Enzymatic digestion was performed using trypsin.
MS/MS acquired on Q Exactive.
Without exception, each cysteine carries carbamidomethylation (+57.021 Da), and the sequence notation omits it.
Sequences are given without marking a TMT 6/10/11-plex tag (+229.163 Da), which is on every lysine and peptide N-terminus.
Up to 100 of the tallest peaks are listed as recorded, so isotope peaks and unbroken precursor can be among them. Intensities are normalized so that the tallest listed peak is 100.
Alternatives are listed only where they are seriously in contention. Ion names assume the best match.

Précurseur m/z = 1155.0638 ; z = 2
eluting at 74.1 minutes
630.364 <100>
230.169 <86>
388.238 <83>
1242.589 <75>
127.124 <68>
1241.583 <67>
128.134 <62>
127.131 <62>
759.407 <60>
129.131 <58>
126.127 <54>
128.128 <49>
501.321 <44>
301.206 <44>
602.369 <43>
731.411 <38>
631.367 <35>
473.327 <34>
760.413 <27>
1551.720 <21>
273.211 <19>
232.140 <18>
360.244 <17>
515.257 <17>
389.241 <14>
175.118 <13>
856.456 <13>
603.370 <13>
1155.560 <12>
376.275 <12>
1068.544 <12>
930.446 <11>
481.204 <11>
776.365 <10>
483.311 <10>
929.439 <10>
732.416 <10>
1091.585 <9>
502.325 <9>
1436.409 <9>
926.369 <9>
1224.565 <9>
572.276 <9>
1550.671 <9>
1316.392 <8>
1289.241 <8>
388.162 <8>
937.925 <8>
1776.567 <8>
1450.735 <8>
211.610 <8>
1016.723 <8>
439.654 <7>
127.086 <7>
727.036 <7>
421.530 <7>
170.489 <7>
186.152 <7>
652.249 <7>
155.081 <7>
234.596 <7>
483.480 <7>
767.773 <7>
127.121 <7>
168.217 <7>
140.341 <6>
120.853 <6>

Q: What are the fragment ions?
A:
| m/z | ion |
|---|---|
| 175.12 | y1 |
| 232.14 | y2 |
| 515.26 | y5 |
| 572.28 | y6 |
| 929.44 | y10 |
| 1241.58 | y14 |
| 301.21 | b1 |
| 388.24 | b2 |
| 501.32 | b3 |
| 630.36 | b4 |
| 759.41 | b5 |
| 856.46 | b6 |
| 1068.54 | b8 |
| 1224.57 | y14-NH3 |
| 483.31 | b3-H2O |
| 273.21 | a1 |
| 360.24 | a2 |
| 473.33 | a3 |
| 602.37 | a4 |
| 731.41 | a5 |
| 127.09 | int GP-CO |
| 155.08 | int GP |
| 230.17 | whole tag |
| 126.13 | reporter |
| 127.12 | reporter |
| 127.12 | reporter |
| 127.13 | reporter |
| 128.13 | reporter |
| 128.13 | reporter |
| 129.13 | reporter |
| 389.24 | b2 M+1 |
| 502.33 | b3 M+1 |
| 603.37 | a4 M+1 |
| 631.37 | b4 M+1 |
| 732.42 | a5 M+1 |
| 760.41 | b5 M+1 |
| 930.45 | y10 M+1 |
| 1242.59 | y14 M+1 |

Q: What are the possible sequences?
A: ASLEEPPDGPSAGQATGPGEGR
Posterior probability: 99%

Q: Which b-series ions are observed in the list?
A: b1, b2, b3, b4, b5, b6 and b8.